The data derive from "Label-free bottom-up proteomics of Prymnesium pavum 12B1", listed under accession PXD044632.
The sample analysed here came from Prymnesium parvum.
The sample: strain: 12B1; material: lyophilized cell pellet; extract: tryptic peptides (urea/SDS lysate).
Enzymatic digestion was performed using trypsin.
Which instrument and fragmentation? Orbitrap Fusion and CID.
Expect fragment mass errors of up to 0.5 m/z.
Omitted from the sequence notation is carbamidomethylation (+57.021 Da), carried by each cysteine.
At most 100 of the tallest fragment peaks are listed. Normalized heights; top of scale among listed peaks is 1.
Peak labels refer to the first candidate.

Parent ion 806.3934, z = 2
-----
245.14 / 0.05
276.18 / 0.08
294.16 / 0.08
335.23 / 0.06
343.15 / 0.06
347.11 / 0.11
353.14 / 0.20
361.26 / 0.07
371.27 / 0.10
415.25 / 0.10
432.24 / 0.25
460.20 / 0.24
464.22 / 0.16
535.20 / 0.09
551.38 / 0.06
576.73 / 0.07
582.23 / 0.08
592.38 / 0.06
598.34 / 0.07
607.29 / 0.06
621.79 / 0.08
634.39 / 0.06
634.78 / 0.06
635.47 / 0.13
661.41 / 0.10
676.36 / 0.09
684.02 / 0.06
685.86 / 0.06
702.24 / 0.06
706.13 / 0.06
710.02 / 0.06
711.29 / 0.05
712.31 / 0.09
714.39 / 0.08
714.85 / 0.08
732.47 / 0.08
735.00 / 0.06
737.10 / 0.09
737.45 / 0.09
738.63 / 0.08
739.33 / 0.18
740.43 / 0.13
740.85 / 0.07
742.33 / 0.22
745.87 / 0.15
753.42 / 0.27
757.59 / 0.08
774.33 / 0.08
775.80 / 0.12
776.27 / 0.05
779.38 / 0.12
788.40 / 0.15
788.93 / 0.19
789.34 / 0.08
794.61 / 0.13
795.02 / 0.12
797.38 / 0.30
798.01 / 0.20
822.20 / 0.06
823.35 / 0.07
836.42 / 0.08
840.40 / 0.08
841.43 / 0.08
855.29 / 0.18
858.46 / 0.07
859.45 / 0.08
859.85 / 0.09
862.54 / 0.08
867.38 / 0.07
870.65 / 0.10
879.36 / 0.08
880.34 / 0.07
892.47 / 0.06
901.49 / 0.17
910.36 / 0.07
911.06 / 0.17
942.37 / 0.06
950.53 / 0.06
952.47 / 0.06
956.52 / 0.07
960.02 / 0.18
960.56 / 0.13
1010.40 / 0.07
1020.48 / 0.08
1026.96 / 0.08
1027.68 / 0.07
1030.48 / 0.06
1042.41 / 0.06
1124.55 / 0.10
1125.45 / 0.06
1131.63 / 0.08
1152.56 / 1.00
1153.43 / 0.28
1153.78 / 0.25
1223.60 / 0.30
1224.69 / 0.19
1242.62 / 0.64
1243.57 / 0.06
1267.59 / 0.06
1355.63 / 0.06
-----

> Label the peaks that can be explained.
582.23: y(5)
742.33: y(6)
855.29: y(7)
1152.56: y(10)
1223.60: y(11)
685.86: y(12)²⁺
714.39: y(13)²⁺
460.20: b(5)
870.65: b(9)
1030.48: b(10)
950.53: y(8)-H2O
371.27: b(4)-H2O
361.26: a(4)
432.24: a(5)
797.38: precursor-H2O²⁺
1153.43: y(10) M+1
1224.69: y(11) M+1

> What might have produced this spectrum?
ALGFAPSLLCSSCTK
Match probability: 99%